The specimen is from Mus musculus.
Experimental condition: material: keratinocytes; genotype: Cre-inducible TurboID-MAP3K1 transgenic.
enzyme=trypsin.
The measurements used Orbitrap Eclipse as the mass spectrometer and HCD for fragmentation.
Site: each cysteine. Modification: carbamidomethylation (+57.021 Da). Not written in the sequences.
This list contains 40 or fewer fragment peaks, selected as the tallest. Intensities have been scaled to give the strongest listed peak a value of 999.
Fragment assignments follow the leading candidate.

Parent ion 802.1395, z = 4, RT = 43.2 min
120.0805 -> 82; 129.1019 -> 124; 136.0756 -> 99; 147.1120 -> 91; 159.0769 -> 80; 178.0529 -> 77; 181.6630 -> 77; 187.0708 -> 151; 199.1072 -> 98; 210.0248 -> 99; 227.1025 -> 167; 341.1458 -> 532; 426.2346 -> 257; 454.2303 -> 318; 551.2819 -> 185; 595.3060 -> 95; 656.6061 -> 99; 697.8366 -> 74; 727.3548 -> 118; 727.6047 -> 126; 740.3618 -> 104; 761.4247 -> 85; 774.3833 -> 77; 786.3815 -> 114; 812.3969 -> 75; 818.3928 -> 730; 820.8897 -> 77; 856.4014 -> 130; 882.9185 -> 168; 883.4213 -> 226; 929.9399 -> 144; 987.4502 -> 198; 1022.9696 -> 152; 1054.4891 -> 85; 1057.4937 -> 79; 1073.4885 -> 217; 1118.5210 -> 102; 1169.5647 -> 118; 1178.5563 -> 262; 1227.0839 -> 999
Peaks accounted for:
  147.1120 y1+
  1054.4891 y8+
  820.8897 y13++
  856.4014 y14++
  929.9399 y15++
  987.4502 y16++
  1022.9696 y17++
  1073.4885 y18++
  1178.5563 y20++
  1227.0839 y21++
  818.3928 y21+++
  727.3548 y25++++
  187.0708 b2+
  129.1019 y1-H2O+
  1169.5647 y20-H2O++
  159.0769 a2+
  199.1072 internal-PE-CO
  227.1025 internal-PE
  341.1458 internal-PEN
  454.2303 internal-IPEN
  551.2819 internal-PENLP
  595.3060 internal-PPLTAD
  120.0805 imm F
  136.0756 imm Y
  727.6047 y25++++ isotope
Possible sequences:
1. DAIPENLPPLTADFAEDKDVCK[+14.0157]NYQEAK: 0.20
2. DAIPENLPPLTADFAEDKDVCKNYQE[+14.0157]AK: 0.10